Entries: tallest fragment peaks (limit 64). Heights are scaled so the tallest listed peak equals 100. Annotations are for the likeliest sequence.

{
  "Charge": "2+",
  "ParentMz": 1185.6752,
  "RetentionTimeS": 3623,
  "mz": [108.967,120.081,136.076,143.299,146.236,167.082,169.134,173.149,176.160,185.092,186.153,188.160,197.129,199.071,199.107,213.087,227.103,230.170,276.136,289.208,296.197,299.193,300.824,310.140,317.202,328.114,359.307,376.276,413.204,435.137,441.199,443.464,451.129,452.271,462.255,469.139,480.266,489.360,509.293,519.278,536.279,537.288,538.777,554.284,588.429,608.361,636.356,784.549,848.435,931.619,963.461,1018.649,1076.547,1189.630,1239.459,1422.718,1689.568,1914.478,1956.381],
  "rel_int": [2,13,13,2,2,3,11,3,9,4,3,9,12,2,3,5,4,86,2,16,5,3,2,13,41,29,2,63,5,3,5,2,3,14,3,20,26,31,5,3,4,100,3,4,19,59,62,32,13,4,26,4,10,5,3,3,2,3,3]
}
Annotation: y1 (376.276); y2 (489.360); y3 (588.429); y5 (784.549); y6 (931.619); y7 (1018.649); b1 (317.202); b2 (480.266); b3 (537.288); b4 (636.356); b6 (848.435); b7 (963.461); b8 (1076.547); b9 (1189.630); b2-18 (462.255); b3-18 (519.278); a1 (289.208); a2 (452.271); a3 (509.293); a4 (608.361); internal VP-28 (169.134); internal PD-28 (185.092); internal VP (197.129); internal PD (213.087); internal PVV (296.197); internal PDD (328.114); internal PDDL (441.199); internal PDDLL (554.284); F immonium (120.081); Y immonium (136.076); tag ion (230.170)
Candidate: [TMT6plex]-SYGVPDDLLYSFPVVIK[TMT6plex]
ID confidence: 0.99
Molecular formula: C108[13C]8H178N20[15N]2O30; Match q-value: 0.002; Observed mass: 2369.336 Da; Termini: one end was not made by the enzyme; Order not fixed by the main ion series: P5-D6, P13-V14

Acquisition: The sample under study is from Mus musculus. Experimental condition: strain: C57BL/6 background; material: tibialis anterior muscle; health: mixed: healthy and Duchenne muscular dystrophy models; time: 80 weeks of age; multiplexed genotypes: wild type, mdx, mdx52 (3 mice each); fraction: IEF fraction 30. The protein sample was treated with trypsin for digestion. These are HCD spectra acquired on Q Exactive.